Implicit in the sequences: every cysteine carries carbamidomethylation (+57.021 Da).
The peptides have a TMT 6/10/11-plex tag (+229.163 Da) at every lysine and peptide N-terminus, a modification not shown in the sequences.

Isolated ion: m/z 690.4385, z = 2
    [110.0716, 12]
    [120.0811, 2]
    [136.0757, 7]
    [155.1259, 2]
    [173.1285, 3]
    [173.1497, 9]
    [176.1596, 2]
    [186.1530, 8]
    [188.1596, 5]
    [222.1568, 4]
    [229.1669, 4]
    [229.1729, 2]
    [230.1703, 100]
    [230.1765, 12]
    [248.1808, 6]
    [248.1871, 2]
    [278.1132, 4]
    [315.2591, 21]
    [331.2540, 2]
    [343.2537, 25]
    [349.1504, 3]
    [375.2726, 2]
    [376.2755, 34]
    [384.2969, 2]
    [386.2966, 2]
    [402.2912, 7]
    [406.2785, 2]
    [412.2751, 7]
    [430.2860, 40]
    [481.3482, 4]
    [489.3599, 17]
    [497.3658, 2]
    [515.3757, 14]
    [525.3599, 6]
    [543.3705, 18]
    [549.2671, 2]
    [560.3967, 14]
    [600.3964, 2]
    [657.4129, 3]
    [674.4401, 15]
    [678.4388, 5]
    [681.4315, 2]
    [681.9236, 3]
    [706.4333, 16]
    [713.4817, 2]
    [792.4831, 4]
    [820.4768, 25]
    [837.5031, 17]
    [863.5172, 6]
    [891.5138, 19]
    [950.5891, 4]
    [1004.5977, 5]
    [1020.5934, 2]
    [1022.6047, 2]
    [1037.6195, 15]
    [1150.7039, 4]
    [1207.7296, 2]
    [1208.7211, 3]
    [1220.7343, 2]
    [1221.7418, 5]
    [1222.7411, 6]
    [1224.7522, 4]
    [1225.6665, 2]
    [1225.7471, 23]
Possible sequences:
#1 LSIYNALK: 99%
Mods: only the fixed ones | Precursor mass error: +2.5 ppm | Explained intensity: 76% | Protein: Plectin (PLEC, Q15149)
Matched peaks:
136.0757  imm Y
230.1703  whole tag
278.1132  int YN
315.2591  a1
343.2537  b1
349.1504  int YNA
376.2755  y1
402.2912  a2
412.2751  b2-H2O
430.2860  b2
489.3599  y2
515.3757  a3
525.3599  b3-H2O
543.3705  b3
560.3967  y3
657.4129  y4-NH3
674.4401  y4
678.4388  a4
681.4315  precursor-H2O 2+
681.9236  precursor-NH3 2+
706.4333  b4
792.4831  a5
820.4768  b5
837.5031  y5
863.5172  a6
891.5138  b6
950.5891  y6
1004.5977  b7
1020.5934  y7-NH3
1037.6195  y7

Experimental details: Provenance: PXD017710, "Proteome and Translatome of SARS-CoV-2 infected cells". The origin of the sample is Homo sapiens. Experimental condition: run type: fraction series; material: cells; fraction: 8. The digesting enzyme was trypsin. The mass spectrometer used was Q Exactive HF, with HCD as the fragmentation method.